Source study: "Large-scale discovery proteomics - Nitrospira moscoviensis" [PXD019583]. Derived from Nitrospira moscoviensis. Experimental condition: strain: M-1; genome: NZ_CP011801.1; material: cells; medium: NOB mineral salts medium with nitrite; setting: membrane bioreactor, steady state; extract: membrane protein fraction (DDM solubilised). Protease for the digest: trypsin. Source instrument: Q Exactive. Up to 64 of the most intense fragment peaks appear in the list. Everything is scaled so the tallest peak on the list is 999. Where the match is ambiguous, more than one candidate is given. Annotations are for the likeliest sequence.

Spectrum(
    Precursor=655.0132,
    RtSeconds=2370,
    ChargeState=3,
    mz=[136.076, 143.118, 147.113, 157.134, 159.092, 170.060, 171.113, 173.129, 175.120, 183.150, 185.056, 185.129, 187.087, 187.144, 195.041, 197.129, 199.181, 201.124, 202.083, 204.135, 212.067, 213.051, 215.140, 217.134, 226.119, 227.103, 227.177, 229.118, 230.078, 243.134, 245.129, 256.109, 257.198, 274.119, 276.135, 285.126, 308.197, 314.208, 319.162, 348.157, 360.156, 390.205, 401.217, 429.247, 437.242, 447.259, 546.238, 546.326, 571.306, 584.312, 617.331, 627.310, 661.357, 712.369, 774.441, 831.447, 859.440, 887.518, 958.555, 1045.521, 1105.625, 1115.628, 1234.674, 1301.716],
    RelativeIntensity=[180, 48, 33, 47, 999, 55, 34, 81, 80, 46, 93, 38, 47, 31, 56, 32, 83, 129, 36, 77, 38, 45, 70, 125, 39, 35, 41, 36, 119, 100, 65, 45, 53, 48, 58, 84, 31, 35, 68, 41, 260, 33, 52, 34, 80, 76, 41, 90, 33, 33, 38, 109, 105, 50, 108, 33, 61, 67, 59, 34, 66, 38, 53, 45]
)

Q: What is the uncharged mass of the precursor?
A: It comes to 1962.018 Da, via (m/z − 1.00728) × 3.

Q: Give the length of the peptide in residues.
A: 17 residues.

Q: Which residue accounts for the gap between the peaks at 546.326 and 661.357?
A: The gap is 115.031, which matches aspartate (D), residue mass 115.027.

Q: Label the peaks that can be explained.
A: y1 +K = 147.113, y2 +G = 204.135, y3 +D = 319.162, y4 +K = 447.259, y5 +V = 546.326, y6 +D = 661.357, y7 +L = 774.441, y8 +L = 887.518, y9 +A = 958.555, y10 +F = 1105.625, y11 +E = 1234.674, b2 +DN = 230.078, y4-H2O = 429.247, b2-H2O = 212.067, b2-NH3 = 213.051, a2 = 202.083, internal AL-CO = 157.134, internal SL-CO = 173.129, internal AL = 185.129, internal LL-CO = 199.181, internal SL = 201.124, internal LE-CO = 215.140, internal LL = 227.177, internal LD = 229.118, internal LE = 243.134, internal WS-H2O = 256.109, internal WS = 274.119, internal SLL = 314.208, internal EFA = 348.157, internal LEF = 390.205, imm. W = 159.092

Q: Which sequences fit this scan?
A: DNWSLLEFALLDVKDGK
Assignment confidence: 99%